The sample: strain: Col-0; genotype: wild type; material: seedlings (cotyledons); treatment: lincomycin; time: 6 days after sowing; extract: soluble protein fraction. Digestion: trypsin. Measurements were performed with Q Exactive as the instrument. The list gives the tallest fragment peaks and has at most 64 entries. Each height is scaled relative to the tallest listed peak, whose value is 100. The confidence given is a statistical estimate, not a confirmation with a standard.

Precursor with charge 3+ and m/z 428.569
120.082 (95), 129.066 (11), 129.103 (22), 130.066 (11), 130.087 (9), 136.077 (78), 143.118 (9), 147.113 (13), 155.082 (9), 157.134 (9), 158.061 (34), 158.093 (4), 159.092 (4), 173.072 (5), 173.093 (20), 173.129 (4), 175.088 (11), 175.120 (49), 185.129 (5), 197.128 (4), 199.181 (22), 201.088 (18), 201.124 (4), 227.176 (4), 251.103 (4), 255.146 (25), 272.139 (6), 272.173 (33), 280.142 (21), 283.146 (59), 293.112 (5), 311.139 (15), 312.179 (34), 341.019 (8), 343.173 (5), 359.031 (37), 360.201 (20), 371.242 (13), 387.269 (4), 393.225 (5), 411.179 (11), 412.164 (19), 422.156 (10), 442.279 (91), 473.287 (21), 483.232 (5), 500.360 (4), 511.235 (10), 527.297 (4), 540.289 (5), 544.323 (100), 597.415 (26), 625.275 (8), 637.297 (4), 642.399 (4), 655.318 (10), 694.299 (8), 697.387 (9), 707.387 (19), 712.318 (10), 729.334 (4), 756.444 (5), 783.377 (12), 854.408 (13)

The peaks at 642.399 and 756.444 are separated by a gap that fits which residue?
Taking the difference yields 114.045, in agreement with asparagine (N), residue mass 114.043.

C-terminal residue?
Arginine, symbol R.

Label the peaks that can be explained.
{"175.120": "y1 +R", "272.173": "y2 +P", "371.242": "y3 +V", "442.279": "y4 +A", "642.399": "y6 +SL", "756.444": "y7 +N", "729.334": "b6", "158.093": "y1-NH3", "255.146": "y2-NH3", "411.179": "b3-H2O", "412.164": "b3-NH3", "511.235": "b4-NH3", "625.275": "b5-NH3", "136.077": "immonium Y"}

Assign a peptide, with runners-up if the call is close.
1. QYHVNSLAVPR	99%

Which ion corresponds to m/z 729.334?
The peak at m/z 729.334 is b6: the first 6 residues (QYHVNS), charge 1+.

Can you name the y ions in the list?
y1, y2, y3, y4, y6 and y7.

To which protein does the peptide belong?
UDP-sugar pyrophosphorylase (USP, Q9C5I1), residues 303 to 313; number of other genes with the same peptide: 3.

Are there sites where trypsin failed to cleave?
No missed sites.